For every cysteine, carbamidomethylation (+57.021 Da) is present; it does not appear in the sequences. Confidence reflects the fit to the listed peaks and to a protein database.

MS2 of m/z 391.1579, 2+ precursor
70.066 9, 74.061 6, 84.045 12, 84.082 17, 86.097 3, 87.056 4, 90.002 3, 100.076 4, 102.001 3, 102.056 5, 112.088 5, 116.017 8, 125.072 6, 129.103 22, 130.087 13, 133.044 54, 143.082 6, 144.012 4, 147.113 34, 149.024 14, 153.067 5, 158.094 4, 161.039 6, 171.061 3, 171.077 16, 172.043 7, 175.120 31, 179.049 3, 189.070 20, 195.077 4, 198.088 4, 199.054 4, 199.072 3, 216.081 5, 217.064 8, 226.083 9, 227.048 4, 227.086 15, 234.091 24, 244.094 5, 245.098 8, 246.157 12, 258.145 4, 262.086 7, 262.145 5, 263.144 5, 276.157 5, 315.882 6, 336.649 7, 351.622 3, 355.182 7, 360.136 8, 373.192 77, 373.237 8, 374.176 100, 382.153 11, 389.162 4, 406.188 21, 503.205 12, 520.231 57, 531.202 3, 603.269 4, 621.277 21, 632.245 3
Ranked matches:
* CTGGCAR (prob. 99%)
Mods: only the fixed ones | Molecular formula: C27H48N12O11S2 | Mass error: +0.7 ppm | Species: Homo sapiens | Precursor neutral mass: 780.301 Da
Peak annotations: {"y(1)": 175.120, "y(2)": 246.157, "y(3)": 406.188, "y(5)": 520.231, "y(6)": 621.277, "b(2)": 262.086, "y(1)-NH3": 158.094, "y(3)-NH3": 389.162, "y(5)-NH3": 503.205, "y(6)-H2O": 603.269, "a(1)": 133.044, "a(2)": 234.091, "precursor-H2O²⁺": 382.153, "imm. T": 74.061, "imm. R-NH3": 112.088}

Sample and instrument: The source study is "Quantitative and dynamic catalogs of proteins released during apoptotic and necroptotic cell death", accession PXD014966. Sample source (organism): Homo sapiens. Sample conditions: time: 7 h; method: label-free. Proteins were digested with trypsin. How were the ions fragmented? By HCD.